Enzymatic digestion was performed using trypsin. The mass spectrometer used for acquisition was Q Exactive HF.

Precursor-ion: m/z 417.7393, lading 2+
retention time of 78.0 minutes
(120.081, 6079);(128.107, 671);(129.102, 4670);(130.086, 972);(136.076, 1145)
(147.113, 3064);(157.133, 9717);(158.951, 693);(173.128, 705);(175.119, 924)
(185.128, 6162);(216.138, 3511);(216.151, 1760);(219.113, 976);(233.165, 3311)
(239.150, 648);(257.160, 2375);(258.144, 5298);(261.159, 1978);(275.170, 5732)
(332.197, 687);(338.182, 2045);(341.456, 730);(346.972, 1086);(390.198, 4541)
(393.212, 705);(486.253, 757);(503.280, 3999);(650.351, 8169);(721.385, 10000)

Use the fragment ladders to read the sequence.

The precursor sits at m/z 417.7393 with charge 2+, so the neutral mass is 833.464 Da.

Reading from the C-terminal end, the y series starts at water plus a proton (19.018):
y1 147.113: +128.095 = K
y2 275.170: +128.057 = Q
y3 390.198: +115.028 = D
y4 503.280: +113.082 = L/I
y5 650.351: +147.071 = F
y6 721.385: +71.034 = A
From the end of the y ladder to the whole peptide (MH+): 113.09 = L/I

b series read N-terminus first; origin at a proton (1.007):
b2 185.128: +184.121 = a gap that could be A + L/I
b3 332.197: +147.069 = F

IAFLDQK matches; calculated mass 833.465 Da. The mass differences alone cannot distinguish L from I.

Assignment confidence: 0.99
Fragment matches: 721.385 = y6, 157.133 = a2, 650.351 = y5, 185.128 = b2, 120.081 = imm(F), 275.170 = y2, 258.144 = y2-NH3, 129.102 = y1-H2O, 390.198 = y3, 503.280 = y4, 233.165 = int FL-CO, 147.113 = y1, 257.160 = y2-H2O, 261.159 = int FL, 219.113 = int AF, 130.086 = y1-NH3, 486.253 = y4-NH3, 332.197 = b3